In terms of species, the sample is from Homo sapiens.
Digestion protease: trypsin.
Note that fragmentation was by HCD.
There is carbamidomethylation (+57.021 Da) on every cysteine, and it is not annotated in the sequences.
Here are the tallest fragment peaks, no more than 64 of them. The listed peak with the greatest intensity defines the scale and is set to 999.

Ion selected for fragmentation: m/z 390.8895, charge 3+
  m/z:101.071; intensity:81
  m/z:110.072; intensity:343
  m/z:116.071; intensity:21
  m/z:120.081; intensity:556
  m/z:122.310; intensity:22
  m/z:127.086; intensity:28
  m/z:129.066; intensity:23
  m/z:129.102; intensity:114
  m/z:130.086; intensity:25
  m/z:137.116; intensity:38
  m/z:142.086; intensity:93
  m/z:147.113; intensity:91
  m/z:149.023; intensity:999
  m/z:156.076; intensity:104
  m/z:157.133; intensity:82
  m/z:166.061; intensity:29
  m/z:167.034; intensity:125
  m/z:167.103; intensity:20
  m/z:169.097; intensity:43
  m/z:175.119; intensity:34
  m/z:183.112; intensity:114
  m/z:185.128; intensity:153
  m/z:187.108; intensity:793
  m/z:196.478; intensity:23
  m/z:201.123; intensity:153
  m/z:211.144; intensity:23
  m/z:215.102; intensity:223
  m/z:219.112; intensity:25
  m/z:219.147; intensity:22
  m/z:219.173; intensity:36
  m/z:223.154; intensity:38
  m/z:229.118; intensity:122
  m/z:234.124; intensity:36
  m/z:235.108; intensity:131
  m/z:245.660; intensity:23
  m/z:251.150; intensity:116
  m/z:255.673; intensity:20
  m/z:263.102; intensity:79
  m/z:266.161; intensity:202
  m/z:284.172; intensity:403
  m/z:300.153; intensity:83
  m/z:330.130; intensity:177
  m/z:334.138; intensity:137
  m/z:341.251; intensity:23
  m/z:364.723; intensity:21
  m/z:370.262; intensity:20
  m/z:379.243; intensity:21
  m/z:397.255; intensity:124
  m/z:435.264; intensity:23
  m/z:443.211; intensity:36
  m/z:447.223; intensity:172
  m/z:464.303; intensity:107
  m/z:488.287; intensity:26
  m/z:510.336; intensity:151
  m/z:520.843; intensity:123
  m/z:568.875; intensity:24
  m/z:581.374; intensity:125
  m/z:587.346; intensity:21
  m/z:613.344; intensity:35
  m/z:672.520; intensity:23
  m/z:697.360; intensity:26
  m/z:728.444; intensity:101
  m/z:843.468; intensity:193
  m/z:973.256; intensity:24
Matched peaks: 147.113 (y1 +K) | 284.172 (y2 +H) | 397.255 (y3 +I) | 510.336 (y4 +L) | 255.673 (y4²⁺) | 581.374 (y5 +A) | 728.444 (y6 +F) | 364.723 (y6²⁺) | 843.468 (y7 +D) | 229.118 (b2 +LN[Deamidated]) | 443.211 (b4 +VD) | 129.102 (y1-H2O) | 130.086 (y1-NH3) | 266.161 (y2-H2O) | 379.243 (y3-H2O) | 201.123 (a2) | 330.130 (int(N[Deamidated]VD)) | 334.138 (int(DFA)) | 447.223 (int(DFAL)) | 110.072 (immonium H) | 120.081 (immonium F)
Interpretation: LN[Deamidated]VDFALIHK
How sure: 99%
Error: +1.9 ppm | Intensity explained: 44% | Bonds covered: 8 of 9 | Order not shown by the fragments: L1-N2